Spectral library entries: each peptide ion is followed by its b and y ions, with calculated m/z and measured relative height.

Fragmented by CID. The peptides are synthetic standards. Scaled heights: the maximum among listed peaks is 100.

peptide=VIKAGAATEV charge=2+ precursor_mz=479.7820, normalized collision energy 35
213.160;21 b(2)
247.129;3 y(2)
341.255;5 b(3)
348.177;7 y(3)
356.721;4 b(8)^2
373.706;2 y(8)^2
412.292;23 b(4)
419.214;6 y(4)
421.243;76 b(9)^2
430.248;20 y(9)^2
469.313;7 b(5)
490.251;2 y(5)
540.350;7 b(6)
547.272;5 y(6)
611.388;9 b(7)
618.309;19 y(7)
712.435;16 b(8)
746.404;100 y(8)
841.478;20 b(9)
859.488;5 y(9)

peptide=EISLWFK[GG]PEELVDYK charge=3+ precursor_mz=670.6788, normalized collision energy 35
243.134;13 b(2)
262.639;2 y(4)^2
310.176;12 y(2)
330.166;2 b(3)
383.703;3 y(6)^2
425.203;28 y(3)
443.250;7 b(4)
496.750;100 y(8)^2
509.771;3 b(7)^2
524.271;11 y(4)
558.298;8 b(8)^2
617.819;50 y(9)^2
622.819;8 b(9)^2
629.329;7 b(5)
637.356;9 y(5)
687.340;1 b(10)^2
691.354;95 y(10)^2
766.398;7 y(6)
776.398;16 b(6)
784.393;48 y(11)^2
793.417;19 b(12)^2
840.935;5 y(12)^2
850.930;5 b(13)^2
884.451;73 y(13)^2
895.441;4 y(7)
932.462;2 b(14)^2
940.993;4 y(14)^2
992.494;43 y(8)
1018.536;5 b(7)
1244.631;1 b(9)

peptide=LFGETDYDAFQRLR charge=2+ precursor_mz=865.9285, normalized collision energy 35
261.160;2 b(2)
288.203;6 y(2)
318.181;3 b(3)
444.304;2 y(3)
447.224;2 b(4)
453.251;1 y(7)^2
534.783;100 y(8)^2
548.271;3 b(5)
572.363;2 y(4)
592.296;3 y(9)^2
642.820;37 y(10)^2
663.298;12 b(6)
707.341;3 y(11)^2
719.431;4 y(5)
735.852;20 y(12)^2
778.873;3 b(13)^2
790.468;93 y(6)
809.386;16 y(13)^2
826.362;4 b(7)
905.495;5 y(7)
941.389;24 b(8)
1068.558;22 y(8)
1183.585;2 y(9)
1443.654;6 b(12)
1556.738;12 b(13)

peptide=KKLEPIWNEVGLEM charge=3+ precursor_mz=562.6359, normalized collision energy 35
279.101;3 y(2)
355.234;1 b(6)^2
448.274;2 b(7)^2
449.206;2 y(4)
499.324;3 b(4)
505.295;1 b(8)^2
548.275;2 y(5)
619.351;5 b(10)^2
647.861;4 b(11)^2
704.403;34 b(12)^2
768.925;100 b(13)^2

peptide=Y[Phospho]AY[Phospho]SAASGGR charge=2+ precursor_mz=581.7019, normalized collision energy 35
175.119;8 y(1)
232.140;5 y(2)
289.162;32 y(3)
303.154;5 y(7)^2
315.074;19 b(2)
376.194;96 y(4)
424.669;4 y(8)^2
447.231;74 y(5)
460.187;9 y(9)^2
518.268;53 y(6)
558.104;83 b(3)
605.300;100 y(7)
645.136;22 b(4)
716.173;26 b(5)
787.210;40 b(6)
848.330;57 y(8)
874.242;13 b(7)
919.367;3 y(9)
931.263;9 b(8)
988.285;7 b(9)

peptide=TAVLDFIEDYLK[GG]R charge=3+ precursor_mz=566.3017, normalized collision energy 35
173.092;6 b(2)
272.160;6 b(3)
347.206;1 y(4)^2
385.245;2 b(4)
404.719;2 y(5)^2
417.257;9 y(2)
469.241;3 y(6)^2
500.271;2 b(5)
525.783;3 y(7)^2
530.341;9 y(3)
599.317;6 y(8)^2
647.340;3 b(6)
656.830;14 y(9)^2
693.404;3 y(4)
713.372;37 y(10)^2
760.424;2 b(7)
761.893;1 b(12)^2
762.906;100 y(11)^2
798.425;7 y(12)^2
808.431;5 y(5)
937.474;4 y(6)
1004.494;3 b(9)
1167.557;1 b(10)

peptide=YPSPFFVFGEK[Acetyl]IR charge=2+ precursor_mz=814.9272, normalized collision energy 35
261.123;7 b(2)
288.203;3 y(2)
348.155;15 b(3)
458.309;14 y(3)
519.293;2 y(8)^2
587.351;10 y(4)
592.277;6 b(5)
592.827;1 y(9)^2
641.353;35 y(10)^2
644.373;55 y(5)
684.869;30 y(11)^2
733.396;29 y(12)^2
739.345;10 b(6)
791.441;100 y(6)
838.413;13 b(7)
890.509;56 y(7)
985.482;9 b(8)
1037.578;65 y(8)
1042.503;3 b(9)
1171.546;5 b(10)
1184.646;14 y(9)
1281.699;91 y(10)
1341.651;1 b(11)
1368.731;39 y(11)
1454.735;5 b(12)

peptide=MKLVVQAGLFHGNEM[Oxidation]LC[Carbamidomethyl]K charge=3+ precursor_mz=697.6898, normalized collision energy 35
260.143;6 b(2)
373.227;6 b(3)
385.733;2 b(7)^2
472.295;7 b(4)
502.718;4 y(8)^2
567.263;2 y(4)
571.364;3 b(5)
576.252;1 y(9)^2
612.850;3 b(11)^2
632.794;4 y(10)^2
641.360;2 b(12)^2
661.305;4 y(11)^2
760.853;8 y(13)^2
770.459;2 b(7)
810.348;37 y(6)
827.481;4 b(8)
859.921;40 y(15)^2
867.370;5 y(7)
892.963;1 b(16)^2
916.463;100 y(16)^2
940.565;1 b(9)
972.978;2 b(17)^2
980.511;6 y(17)^2
1004.429;3 y(8)
1087.633;2 b(10)
1151.497;2 y(9)

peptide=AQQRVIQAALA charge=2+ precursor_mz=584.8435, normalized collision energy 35
203.139;3 y(2)
345.213;1 y(4)
448.259;4 b(8)^2
473.272;3 y(5)
484.263;49 b(4)
540.320;100 b(10)^2
696.415;4 b(6)
824.474;4 b(7)
895.511;3 b(8)
966.548;14 b(9)

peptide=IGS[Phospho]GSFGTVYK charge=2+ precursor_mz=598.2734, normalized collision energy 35
171.113;6 b(2)
284.160;1 y(5)^2
310.176;67 y(2)
338.111;33 b(3)
395.133;1 b(4)
401.211;3 y(7)^2
409.245;38 y(3)
429.721;1 y(8)^2
482.165;9 b(5)
510.292;22 y(4)
513.221;20 y(9)^2
541.731;18 y(10)^2
567.314;100 y(5)
629.233;3 b(6)
686.255;3 b(7)
714.382;88 y(6)
787.302;2 b(8)
801.414;33 y(7)
858.436;69 y(8)
886.371;7 b(9)
1025.434;31 y(9)
1049.434;9 b(10)
1082.455;47 y(10)

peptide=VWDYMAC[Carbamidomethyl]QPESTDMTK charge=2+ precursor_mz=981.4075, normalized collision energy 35
286.155;1 b(2)
379.201;2 y(3)
401.182;8 b(3)
494.228;5 y(4)
564.245;6 b(4)
595.276;6 y(5)
682.308;16 y(6)
695.286;10 b(5)
766.323;17 b(6)
781.320;6 y(13)^2
811.350;3 y(7)
838.834;3 y(14)^2
908.403;100 y(8)
926.354;20 b(7)
931.873;4 y(15)^2
1036.462;26 y(9)
1054.412;42 b(8)
1151.465;2 b(9)
1196.492;47 y(10)
1267.529;60 y(11)
1280.507;9 b(10)
1367.539;4 b(11)
1398.570;25 y(12)
1468.587;4 b(12)
1561.633;8 y(13)
1583.614;3 b(13)
1676.660;11 y(14)
1714.655;3 b(14)
1815.702;5 b(15)

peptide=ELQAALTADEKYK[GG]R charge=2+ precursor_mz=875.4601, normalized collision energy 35
371.193;6 b(3)
417.257;10 y(2)
442.230;5 b(4)
512.265;2 y(7)^2
513.267;13 b(5)
562.788;3 y(8)^2
580.320;27 y(3)
619.330;8 y(9)^2
626.351;13 b(6)
654.849;12 y(10)^2
667.335;7 b(12)^2
690.367;21 y(11)^2
708.415;28 y(4)
727.398;8 b(7)
754.397;24 y(12)^2
788.404;3 b(13)^2
798.436;6 b(8)
810.939;28 y(13)^2
837.458;69 y(5)
913.463;7 b(9)
952.485;48 y(6)
1023.522;59 y(7)
1042.505;2 b(10)
1124.569;100 y(8)
1237.654;58 y(9)
1308.691;24 y(10)
1333.663;4 b(12)
1379.728;18 y(11)
1507.786;1 y(12)
1575.801;7 b(13)

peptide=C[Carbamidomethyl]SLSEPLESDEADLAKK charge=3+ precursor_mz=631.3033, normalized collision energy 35
230.168;3 y(4)^2
248.070;10 b(2)
287.682;1 y(5)^2
346.245;3 y(3)
361.154;12 b(3)
448.186;3 b(4)
459.329;7 y(4)
488.751;4 y(9)^2
553.272;4 y(10)^2
574.356;10 y(5)
577.229;4 b(5)
609.814;10 y(11)^2
645.393;3 y(6)
658.341;38 y(12)^2
674.281;6 b(6)
722.862;100 y(13)^2
766.378;94 y(14)^2
774.436;5 y(7)
787.365;4 b(7)
822.920;62 y(15)^2
866.436;18 y(16)^2
873.399;2 b(16)^2
889.463;4 y(8)
916.408;2 b(8)
976.495;7 y(9)
1105.537;3 y(10)
1218.621;1 y(11)
1315.674;2 y(12)